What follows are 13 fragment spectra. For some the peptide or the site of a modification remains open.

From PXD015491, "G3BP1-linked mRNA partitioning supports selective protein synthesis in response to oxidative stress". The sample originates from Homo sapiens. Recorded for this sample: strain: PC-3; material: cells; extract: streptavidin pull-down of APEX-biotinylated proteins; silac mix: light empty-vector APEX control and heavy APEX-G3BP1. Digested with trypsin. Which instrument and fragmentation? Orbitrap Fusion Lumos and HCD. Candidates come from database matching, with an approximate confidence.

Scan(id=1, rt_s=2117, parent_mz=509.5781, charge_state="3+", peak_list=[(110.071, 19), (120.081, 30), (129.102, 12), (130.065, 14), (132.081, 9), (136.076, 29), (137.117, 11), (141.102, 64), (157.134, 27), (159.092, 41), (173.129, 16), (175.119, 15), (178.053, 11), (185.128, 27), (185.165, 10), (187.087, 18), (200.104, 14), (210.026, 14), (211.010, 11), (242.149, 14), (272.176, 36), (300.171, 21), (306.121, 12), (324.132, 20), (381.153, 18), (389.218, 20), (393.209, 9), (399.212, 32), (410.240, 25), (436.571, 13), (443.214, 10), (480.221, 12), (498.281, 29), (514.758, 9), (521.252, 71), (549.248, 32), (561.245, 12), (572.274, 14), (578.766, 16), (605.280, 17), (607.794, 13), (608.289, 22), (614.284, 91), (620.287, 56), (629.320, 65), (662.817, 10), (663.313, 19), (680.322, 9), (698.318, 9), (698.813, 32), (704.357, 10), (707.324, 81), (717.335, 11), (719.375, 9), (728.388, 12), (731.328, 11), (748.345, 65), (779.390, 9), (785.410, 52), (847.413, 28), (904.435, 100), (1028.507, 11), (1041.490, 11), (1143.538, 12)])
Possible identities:
1) LWADHGVQAC(cam)FGR(+10)	99%
Intensity explained: 57%
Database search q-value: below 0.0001
What each peak is: 904.435 (y8); 614.284 (y11++); 707.324 (y12++); 521.252 (y9++); 748.345 (y6); 620.287 (y5); 159.092 (imm. W); 272.176 (a2); 549.248 (y4); 698.813 (y12-NH3++); 120.081 (imm. F); 847.413 (y7); 185.128 (y1); 300.171 (b2); 324.132 (int(ADH)); 389.218 (y3); 110.071 (imm. H); 381.153 (int(ADHG)); 605.280 (b5-H2O); 578.766 (y10++); 200.104 (int(QA)); 242.149 (y2); 561.245 (b10-NH3++); 1041.490 (y9); 680.322 (b6); 779.390 (b7); 698.318 (y12-H2O++)

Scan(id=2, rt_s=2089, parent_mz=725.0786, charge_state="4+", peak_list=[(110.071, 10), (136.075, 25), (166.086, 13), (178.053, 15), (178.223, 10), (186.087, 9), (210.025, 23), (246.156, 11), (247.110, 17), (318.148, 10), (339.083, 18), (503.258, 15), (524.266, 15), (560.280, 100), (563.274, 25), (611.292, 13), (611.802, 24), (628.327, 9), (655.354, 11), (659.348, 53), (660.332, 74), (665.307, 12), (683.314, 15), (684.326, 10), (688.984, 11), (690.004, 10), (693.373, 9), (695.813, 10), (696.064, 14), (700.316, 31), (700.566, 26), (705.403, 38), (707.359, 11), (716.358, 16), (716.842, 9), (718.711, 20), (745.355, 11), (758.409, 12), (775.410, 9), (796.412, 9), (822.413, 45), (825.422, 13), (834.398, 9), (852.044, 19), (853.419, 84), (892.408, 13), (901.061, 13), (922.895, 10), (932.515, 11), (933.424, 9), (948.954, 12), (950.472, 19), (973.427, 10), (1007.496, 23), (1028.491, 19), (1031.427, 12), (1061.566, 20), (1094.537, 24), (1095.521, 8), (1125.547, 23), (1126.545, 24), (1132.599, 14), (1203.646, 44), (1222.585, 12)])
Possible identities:
1) VPFDAATLHTSTAM(ox)AAQHGMDDDGTGQK(+8)	25%
What each peak is: 700.316 (y27++++); 700.566 (y27++++ isotope); 852.044 (y25+++); 901.061 (y26+++); 1031.427 (y10); 973.427 (y19++); 684.326 (b7-H2O); 110.071 (imm. H); 922.895 (y18++); 933.424 (y27+++)

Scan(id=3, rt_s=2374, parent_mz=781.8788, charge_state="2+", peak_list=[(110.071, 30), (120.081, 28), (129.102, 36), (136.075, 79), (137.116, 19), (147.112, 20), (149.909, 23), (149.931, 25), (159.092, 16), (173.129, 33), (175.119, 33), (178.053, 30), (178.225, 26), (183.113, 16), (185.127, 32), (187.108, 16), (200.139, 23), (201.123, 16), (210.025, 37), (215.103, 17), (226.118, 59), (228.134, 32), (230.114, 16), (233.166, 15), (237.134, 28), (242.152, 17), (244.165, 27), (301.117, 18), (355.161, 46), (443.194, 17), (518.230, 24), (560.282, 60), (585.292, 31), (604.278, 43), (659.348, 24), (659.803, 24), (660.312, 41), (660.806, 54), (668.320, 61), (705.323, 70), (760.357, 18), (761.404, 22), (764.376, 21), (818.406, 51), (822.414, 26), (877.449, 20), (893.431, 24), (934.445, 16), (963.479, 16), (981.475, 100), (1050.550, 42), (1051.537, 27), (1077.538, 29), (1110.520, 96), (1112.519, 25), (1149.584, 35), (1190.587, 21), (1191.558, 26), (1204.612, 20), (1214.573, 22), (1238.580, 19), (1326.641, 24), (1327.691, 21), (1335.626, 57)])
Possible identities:
1) LNPQEYLTSTAC(cam)R(+10)	99%
Intensity explained: 37%
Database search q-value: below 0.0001
What each peak is: 981.475 (y8); 1110.520 (y9); 136.075 (imm. Y); 705.323 (y6); 668.320 (y11++); 1335.626 (y11); 818.406 (y7); 355.161 (int(PQE)); 604.278 (y5); 185.127 (y1); 228.134 (b2); 659.803 (y11-NH3++); 518.230 (int(PQEY)); 200.139 (a2); 1238.580 (y10)

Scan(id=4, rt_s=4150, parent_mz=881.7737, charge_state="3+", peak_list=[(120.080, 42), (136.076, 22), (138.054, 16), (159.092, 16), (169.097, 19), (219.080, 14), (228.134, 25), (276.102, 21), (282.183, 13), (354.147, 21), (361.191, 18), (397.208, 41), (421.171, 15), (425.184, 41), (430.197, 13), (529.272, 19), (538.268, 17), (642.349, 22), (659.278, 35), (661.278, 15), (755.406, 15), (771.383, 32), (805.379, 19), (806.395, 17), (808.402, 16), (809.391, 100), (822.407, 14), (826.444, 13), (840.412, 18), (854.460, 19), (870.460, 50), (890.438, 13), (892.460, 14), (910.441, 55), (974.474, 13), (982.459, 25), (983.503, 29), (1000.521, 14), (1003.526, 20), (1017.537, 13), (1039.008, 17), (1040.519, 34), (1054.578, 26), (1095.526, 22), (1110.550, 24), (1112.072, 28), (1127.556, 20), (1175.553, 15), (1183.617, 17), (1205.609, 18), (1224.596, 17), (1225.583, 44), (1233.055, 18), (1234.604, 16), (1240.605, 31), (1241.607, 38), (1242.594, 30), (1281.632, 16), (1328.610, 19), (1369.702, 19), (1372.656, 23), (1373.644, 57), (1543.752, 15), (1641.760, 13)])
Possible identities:
1) SGFEPASLKEEVGEEAIVELVEN(-nh3)GK	35%
What each peak is: 870.460 (y8); 120.080 (imm. F); 1241.607 (y23-NH3++); 771.383 (y7); 1240.605 (b24-NH3++); 1112.072 (y21++); 1054.578 (y10); 642.349 (y6); 529.272 (y5); 1369.702 (y13); 1183.617 (y11); 421.171 (b4); 1175.553 (b11); 430.197 (y4)

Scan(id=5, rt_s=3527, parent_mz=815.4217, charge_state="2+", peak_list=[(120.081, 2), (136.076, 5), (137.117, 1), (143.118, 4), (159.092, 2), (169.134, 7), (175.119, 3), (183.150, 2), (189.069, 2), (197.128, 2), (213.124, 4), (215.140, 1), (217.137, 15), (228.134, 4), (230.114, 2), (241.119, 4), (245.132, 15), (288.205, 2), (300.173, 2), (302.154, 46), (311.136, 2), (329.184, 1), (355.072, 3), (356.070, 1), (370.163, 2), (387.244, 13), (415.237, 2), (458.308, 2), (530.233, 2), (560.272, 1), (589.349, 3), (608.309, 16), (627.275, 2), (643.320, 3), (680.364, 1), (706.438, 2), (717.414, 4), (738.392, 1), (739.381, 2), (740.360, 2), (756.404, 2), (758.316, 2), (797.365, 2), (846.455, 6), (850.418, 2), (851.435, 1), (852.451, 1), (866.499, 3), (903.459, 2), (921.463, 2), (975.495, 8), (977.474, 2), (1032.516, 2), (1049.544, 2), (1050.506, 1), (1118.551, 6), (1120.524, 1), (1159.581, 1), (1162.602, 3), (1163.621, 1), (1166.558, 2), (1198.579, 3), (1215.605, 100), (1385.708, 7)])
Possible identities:
1) IMGIPE(me)EEQMGLLR	90%
Intensity explained: 74%
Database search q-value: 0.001
What each peak is: 1215.605 (y10); 302.154 (b3); 608.309 (y10++); 217.137 (a2); 245.132 (b2); 387.244 (a4); 975.495 (y8); 1385.708 (y12); 846.455 (y7); 1118.551 (y9); 717.414 (y6); 213.124 (int(PE(me)-CO)); 241.119 (int(PE(me))); 175.119 (y1); 589.349 (y5); 1198.579 (y10-NH3); 415.237 (b4); 370.163 (int(PE(me)E)); 189.069 (int(MG)); 458.308 (y4); 288.205 (y2)

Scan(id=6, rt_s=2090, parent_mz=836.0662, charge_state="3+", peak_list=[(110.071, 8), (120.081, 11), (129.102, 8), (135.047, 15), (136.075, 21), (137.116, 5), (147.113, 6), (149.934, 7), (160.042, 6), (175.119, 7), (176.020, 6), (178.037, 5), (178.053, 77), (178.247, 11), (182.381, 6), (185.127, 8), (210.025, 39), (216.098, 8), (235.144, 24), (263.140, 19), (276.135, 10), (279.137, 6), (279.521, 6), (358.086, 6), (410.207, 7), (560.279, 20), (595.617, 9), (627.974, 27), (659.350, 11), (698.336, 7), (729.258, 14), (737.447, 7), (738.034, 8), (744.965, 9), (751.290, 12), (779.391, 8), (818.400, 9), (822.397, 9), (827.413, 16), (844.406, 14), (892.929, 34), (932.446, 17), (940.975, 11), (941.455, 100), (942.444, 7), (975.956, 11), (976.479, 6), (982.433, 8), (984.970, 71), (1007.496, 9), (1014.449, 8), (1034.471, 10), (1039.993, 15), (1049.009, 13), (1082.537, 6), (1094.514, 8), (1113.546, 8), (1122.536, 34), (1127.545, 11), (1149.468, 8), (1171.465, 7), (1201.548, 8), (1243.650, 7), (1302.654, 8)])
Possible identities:
1) VYFQSPPGAAGEGPGGADDEGPVR(+10)R(+10)	90%
Intensity explained: 46%
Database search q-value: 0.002
What each peak is: 941.455 (y20++); 984.970 (y21++); 1122.536 (y23++); 892.929 (y19++); 235.144 (a2); 136.075 (imm. Y); 263.140 (b2); 932.446 (y20-H2O++); 1039.993 (y22-H2O++); 844.406 (y18++); 1049.009 (y22++); 975.956 (y21-H2O++); 120.081 (imm. F); 276.135 (int(FQ)); 216.098 (int(QS)); 1113.546 (y23-H2O++); 1302.654 (y13); 185.127 (y1); 410.207 (b3)

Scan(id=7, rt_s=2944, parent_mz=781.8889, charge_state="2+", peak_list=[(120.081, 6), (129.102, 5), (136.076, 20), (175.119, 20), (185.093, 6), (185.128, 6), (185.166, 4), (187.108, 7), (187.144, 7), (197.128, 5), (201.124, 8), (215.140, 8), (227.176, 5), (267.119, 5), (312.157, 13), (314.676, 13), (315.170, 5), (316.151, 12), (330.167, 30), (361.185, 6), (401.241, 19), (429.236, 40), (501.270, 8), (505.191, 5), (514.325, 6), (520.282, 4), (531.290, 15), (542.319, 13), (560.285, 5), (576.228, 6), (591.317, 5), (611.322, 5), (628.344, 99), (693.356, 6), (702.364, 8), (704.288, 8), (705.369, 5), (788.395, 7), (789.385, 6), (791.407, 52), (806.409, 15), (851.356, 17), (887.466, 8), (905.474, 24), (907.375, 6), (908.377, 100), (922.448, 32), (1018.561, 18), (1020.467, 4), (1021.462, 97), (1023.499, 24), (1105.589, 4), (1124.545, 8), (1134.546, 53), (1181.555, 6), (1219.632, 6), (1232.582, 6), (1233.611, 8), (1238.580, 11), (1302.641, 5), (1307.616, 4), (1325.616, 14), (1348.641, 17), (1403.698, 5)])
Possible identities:
1) ITDVIIGFQAC(cam)C(cam)R(+10)	99%
Intensity explained: 48%
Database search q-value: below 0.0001
What each peak is: 908.377 (y7); 1021.462 (y8); 1134.546 (y9); 429.236 (b4); 330.167 (b3); 401.241 (a4); 851.356 (y6); 1348.641 (y11); 312.157 (b3-H2O); 542.319 (b5); 316.151 (int(TDV)); 1233.611 (y10); 215.140 (b2); 704.288 (y5); 187.144 (a2); 120.081 (imm. F); 514.325 (a5); 185.128 (y1); 576.228 (y4); 505.191 (y3); 197.128 (b2-H2O); 227.176 (int(II))

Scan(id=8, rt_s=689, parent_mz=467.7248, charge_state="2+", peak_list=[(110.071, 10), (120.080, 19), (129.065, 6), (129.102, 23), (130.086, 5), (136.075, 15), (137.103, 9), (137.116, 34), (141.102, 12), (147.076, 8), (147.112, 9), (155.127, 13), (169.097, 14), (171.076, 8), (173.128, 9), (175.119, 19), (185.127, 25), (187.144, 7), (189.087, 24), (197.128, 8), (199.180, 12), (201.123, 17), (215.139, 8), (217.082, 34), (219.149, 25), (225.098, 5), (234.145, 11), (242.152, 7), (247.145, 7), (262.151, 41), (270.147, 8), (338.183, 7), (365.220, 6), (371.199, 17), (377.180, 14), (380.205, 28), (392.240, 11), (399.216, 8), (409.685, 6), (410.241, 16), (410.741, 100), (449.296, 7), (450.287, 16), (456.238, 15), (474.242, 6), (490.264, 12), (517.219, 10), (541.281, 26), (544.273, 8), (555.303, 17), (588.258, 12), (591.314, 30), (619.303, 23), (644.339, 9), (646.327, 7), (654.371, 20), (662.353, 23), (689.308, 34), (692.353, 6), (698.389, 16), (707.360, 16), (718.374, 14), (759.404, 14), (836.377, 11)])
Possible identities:
1) SEVYGPM(ox)K(+8)	80%
What each peak is: 217.082 (b2); 137.116 (y1-H2O); 189.087 (a2); 619.303 (y5); 654.371 (y6-CH4SO); 555.303 (y5-CH4SO); 136.075 (imm. Y); 456.238 (y4); 718.374 (y6); 155.127 (y1); 392.240 (y4-CH4SO); 399.216 (y3)

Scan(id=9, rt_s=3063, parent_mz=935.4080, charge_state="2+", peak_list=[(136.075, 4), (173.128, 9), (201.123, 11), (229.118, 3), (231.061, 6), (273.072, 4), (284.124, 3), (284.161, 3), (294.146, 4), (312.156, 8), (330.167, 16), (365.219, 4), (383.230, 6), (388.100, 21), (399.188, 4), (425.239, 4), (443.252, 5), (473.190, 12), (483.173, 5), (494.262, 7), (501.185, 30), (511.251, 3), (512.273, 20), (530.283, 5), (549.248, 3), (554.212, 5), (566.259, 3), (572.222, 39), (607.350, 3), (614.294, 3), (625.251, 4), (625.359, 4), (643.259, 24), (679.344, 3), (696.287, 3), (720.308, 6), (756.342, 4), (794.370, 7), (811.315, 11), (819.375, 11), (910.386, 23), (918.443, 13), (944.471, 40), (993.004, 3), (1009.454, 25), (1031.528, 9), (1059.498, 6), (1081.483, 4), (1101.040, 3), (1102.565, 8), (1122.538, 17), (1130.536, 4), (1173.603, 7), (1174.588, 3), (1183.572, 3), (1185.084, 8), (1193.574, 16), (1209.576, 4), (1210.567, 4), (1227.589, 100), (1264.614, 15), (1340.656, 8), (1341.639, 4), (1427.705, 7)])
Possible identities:
1) M(ox)DDDIAALVVDNGSGMCK	90%
Intensity explained: 17%
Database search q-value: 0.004
What each peak is: 1009.454 (y10); 910.386 (y9); 1122.538 (y11); 1193.574 (y12); 1264.614 (y13); 811.315 (y8); 696.287 (y7)

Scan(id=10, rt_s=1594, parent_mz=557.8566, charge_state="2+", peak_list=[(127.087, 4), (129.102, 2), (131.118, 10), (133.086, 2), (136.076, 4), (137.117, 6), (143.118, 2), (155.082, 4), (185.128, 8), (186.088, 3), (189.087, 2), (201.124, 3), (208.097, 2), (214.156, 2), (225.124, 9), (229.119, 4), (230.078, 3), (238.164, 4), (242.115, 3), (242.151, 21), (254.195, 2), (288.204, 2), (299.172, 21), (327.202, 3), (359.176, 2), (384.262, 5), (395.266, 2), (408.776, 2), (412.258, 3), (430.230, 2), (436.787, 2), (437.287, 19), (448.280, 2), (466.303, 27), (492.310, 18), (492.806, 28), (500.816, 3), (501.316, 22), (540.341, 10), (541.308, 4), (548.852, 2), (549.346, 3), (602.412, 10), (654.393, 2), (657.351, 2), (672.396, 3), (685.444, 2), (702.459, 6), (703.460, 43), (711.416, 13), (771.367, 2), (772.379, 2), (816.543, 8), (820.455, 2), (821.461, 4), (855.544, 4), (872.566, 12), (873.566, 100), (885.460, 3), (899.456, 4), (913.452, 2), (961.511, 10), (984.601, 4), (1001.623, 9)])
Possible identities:
1) LQGLPTALK(+8)R(+10)	45%
What each peak is: 873.566 (y8); 703.460 (y6); 492.806 (y9-NH3++); 501.316 (y9++); 299.172 (b3); 242.151 (b2); 437.287 (y8++); 492.310 (y9-H2O++); 1001.623 (y9); 225.124 (b2-NH3); 185.128 (y1); 816.543 (y7); 384.262 (a4); 984.601 (y9-NH3); 549.346 (precursor-NH3++); 186.088 (int(QG)); 412.258 (b4); 408.776 (y7++); 548.852 (precursor-H2O++); 214.156 (a2); 685.444 (y6-H2O)

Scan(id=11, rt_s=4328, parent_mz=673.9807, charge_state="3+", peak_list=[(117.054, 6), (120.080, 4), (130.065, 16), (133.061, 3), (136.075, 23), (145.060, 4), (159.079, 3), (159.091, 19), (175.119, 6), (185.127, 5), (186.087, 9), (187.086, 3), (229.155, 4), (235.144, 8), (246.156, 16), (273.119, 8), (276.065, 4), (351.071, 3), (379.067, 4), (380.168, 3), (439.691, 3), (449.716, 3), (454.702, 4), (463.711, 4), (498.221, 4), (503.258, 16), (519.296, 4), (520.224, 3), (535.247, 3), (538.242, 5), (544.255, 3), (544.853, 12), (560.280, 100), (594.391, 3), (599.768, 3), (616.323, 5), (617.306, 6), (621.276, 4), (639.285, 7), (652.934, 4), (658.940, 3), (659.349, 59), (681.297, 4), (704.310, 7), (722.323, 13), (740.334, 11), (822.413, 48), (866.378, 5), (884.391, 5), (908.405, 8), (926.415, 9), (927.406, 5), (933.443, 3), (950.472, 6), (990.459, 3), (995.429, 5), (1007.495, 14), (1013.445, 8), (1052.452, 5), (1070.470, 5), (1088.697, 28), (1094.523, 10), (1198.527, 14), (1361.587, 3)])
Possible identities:
1) NAH(cam)SATTWSGQYVGGAEAR	85%
Intensity explained: 75%
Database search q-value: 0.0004
What each peak is: 560.280 (y6); 659.349 (y7); 822.413 (y8); 136.075 (imm. Y); 159.091 (imm. W); 503.258 (y5); 246.156 (y2); 1198.527 (b11); 1007.495 (y10); 722.323 (b7-H2O); 740.334 (b7); 1094.523 (y11); 186.087 (b2); 926.415 (b8); 1013.445 (b9); 908.405 (b8-H2O); 273.119 (int(SGQ)); 639.285 (b6); 175.119 (y1); 950.472 (y9); 1070.470 (b10); 1052.452 (b10-H2O); 538.242 (b5); 995.429 (b9-H2O); 463.711 (b8++); 681.297 (b12++); 621.276 (b6-H2O); 145.060 (int(SG)); 454.702 (b8-H2O++); 498.221 (b9-H2O++); 1361.587 (b12); 990.459 (y10-NH3); 933.443 (y9-NH3); 520.224 (b5-H2O); 599.768 (b11++); 380.168 (b3); 159.079 (int(SA))

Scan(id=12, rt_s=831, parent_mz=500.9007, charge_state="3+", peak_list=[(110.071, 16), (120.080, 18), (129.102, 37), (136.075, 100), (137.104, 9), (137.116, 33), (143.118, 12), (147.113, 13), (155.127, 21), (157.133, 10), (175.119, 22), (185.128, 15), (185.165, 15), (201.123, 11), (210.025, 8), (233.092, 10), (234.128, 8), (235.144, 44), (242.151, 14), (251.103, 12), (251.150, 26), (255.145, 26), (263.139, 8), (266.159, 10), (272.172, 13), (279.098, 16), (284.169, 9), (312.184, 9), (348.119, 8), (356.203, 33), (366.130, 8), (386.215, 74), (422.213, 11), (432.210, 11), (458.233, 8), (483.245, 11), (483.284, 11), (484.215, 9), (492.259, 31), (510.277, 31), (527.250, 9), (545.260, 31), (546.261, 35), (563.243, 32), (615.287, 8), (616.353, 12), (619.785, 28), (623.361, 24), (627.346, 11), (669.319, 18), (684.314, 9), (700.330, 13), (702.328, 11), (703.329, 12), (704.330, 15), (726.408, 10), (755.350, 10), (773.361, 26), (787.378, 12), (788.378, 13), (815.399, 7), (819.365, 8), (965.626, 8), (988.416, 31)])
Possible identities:
1) YVLHC(cam)QGTEEEK(+8)	99%
Intensity explained: 31%
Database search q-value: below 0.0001
What each peak is: 136.075 (imm. Y); 235.144 (a2); 137.116 (y1-H2O); 563.243 (y9++); 988.416 (y8); 619.785 (y10++); 155.127 (y1); 669.319 (y11++); 110.071 (imm. H); 700.330 (y6); 266.159 (y2-H2O); 284.169 (y2); 263.139 (b2)

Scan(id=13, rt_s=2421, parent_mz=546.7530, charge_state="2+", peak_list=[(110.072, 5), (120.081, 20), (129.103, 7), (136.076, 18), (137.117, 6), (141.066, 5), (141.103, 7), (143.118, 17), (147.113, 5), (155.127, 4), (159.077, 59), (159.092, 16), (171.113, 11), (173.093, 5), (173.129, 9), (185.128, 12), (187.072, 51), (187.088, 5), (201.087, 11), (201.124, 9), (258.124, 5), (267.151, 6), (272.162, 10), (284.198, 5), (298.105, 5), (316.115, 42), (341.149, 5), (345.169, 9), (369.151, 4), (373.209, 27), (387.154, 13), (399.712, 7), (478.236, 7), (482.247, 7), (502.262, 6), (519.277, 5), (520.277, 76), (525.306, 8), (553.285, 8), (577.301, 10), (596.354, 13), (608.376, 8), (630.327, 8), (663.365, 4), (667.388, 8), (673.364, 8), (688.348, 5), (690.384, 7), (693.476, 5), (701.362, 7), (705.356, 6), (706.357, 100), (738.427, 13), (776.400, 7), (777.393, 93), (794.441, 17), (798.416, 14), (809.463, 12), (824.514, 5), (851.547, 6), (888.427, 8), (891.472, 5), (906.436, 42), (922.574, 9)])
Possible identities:
1) DAEAWFTSR(+10)	99%
Intensity explained: 64%
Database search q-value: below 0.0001
What each peak is: 706.357 (y5); 777.393 (y6); 520.277 (y4); 159.077 (a2); 187.072 (b2); 906.436 (y7); 316.115 (b3); 373.209 (y3); 120.081 (imm. F); 159.092 (imm. W); 387.154 (b4); 185.128 (y1); 201.087 (int(AE)); 272.162 (y2); 345.169 (y5-NH3++); 888.427 (y7-H2O); 502.262 (y4-H2O); 173.093 (int(AE-CO)); 298.105 (b3-H2O); 258.124 (int(AW)); 688.348 (y5-H2O)